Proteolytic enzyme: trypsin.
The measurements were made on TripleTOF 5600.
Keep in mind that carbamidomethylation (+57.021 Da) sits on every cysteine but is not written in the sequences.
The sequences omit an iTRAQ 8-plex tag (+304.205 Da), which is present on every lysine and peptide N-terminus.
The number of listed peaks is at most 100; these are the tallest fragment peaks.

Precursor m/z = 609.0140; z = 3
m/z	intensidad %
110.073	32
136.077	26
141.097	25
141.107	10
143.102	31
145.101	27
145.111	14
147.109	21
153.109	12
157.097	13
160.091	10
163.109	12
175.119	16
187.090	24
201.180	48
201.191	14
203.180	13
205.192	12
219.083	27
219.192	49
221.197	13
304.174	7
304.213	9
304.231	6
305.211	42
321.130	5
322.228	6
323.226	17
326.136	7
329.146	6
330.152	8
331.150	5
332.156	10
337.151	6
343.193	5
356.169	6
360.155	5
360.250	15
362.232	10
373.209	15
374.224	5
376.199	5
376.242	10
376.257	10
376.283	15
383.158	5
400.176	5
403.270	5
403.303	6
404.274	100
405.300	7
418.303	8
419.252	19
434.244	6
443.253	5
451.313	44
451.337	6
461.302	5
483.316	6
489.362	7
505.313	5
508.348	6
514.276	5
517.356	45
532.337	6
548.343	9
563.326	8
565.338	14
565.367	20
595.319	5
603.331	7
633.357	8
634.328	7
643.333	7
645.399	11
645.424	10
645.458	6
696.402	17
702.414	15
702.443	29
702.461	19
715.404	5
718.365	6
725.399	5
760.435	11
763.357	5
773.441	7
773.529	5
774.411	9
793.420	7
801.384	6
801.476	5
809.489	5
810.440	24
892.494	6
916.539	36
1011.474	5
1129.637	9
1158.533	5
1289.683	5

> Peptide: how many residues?
11 residues.

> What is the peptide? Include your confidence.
{"VLQGVDVNMNK": "confident, 99%"}

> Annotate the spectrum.
451.313 y1, 565.367 y2, 696.402 y3, 810.440 y4, 404.274 b1, 517.356 b2, 645.424 b3, 702.443 b4, 916.539 b6, 1129.637 b8, 548.343 y2-NH3, 793.420 y4-NH3, 892.494 y5-NH3, 376.283 a1, 489.362 a2, 329.146 int DVN, 305.211 tag ion

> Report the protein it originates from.
3-phosphoshikimate 1-carboxyvinyltransferase (Ahy_A02g006334, A0A445E9D3), residues 400 to 410; the same sequence is also encoded elsewhere (other genes: 1).

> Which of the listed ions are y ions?
y1, y2, y3 and y4.

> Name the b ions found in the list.
b1, b2, b3, b4, b6 and b8.

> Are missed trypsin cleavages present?
Count: 0.